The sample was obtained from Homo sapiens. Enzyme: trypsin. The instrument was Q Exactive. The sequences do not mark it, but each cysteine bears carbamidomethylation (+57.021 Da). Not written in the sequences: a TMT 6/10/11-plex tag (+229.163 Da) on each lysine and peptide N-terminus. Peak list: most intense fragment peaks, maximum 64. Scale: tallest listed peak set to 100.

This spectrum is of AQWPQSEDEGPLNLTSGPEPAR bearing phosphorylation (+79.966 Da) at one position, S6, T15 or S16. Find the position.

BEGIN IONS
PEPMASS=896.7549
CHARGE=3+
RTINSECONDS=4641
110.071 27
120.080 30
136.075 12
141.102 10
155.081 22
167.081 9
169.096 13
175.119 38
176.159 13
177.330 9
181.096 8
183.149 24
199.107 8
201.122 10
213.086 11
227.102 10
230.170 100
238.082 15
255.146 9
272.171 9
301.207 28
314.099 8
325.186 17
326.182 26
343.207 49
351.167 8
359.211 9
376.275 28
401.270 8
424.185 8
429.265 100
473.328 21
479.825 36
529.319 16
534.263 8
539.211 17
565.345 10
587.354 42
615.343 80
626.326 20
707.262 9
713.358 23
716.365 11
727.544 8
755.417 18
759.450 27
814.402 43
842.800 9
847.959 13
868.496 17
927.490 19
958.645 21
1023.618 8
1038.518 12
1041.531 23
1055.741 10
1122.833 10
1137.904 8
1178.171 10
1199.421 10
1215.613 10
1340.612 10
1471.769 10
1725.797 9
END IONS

The modification must be on S6, not on T15, to fit y8 at 814.402 and y10 at 1041.531. Localization to S6 is in line with y7 at 713.358, y8 at 814.402 and y10 at 1041.531; localization to S16 is not. Localized to S6: AQWPQS[Phospho]EDEGPLNLTSGPEPAR.

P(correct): 98%
Peak annotations:
ion	m/z
y1	175.119
y3	343.207
y6	626.326
y7	713.358
y8	814.402
y9	927.490
y10	1041.531
b1	301.207
b2	429.265
b3	615.343
y3-17	326.182
b7-98	1038.518
a2	401.270
a3	587.354
int PA-28	141.102
int GP	155.081
int PA	169.096
int PE-28	199.107
int PE	227.102
int PLN	325.186
whole tag	230.170